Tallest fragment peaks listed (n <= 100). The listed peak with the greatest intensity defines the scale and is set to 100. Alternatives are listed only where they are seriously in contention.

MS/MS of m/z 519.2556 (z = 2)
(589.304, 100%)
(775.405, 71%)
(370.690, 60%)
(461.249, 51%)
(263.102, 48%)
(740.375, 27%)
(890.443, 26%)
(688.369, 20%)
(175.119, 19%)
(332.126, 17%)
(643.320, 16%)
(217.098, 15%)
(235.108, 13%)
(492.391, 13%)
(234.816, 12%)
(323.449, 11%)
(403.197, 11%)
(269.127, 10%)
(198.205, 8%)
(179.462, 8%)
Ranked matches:
  FDSVQSAQR	99%
Modifications: none; Error: +2.8 ppm; Matched intensity: 61%; Bonds covered: 5 of 8; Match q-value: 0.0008; From protein: Heterogeneous nuclear ribonucleoprotein L (HNRNPL, P14866); Organism: Homo sapiens; Termini: one end was not made by the enzyme
What each peak is: 175.119 = y1, 235.108 = a2, 263.102 = b2, 332.126 = b3-18, 461.249 = y4, 589.304 = y5, 688.369 = y6, 775.405 = y7

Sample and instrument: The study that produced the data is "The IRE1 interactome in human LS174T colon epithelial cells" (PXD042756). The sample analysed here came from Homo sapiens. Affinity purification mass spectrometry in LS174T colon epithelial cells compared interaction partners of FLAG-tagged IRE1beta and IRE1alpha against empty-vector control cells. Transgene expression was induced with doxycycline, with three pulldown repeats per condition. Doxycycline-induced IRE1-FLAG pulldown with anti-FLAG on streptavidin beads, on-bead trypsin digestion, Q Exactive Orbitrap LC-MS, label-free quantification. Sample details: strain: LS174T; material: colon epithelial cell line. The proteins had been digested by trypsin. Measured on Q Exactive. Peaks come from MaxQuant's processed lists, in which most multiply charged fragments are given as 1+.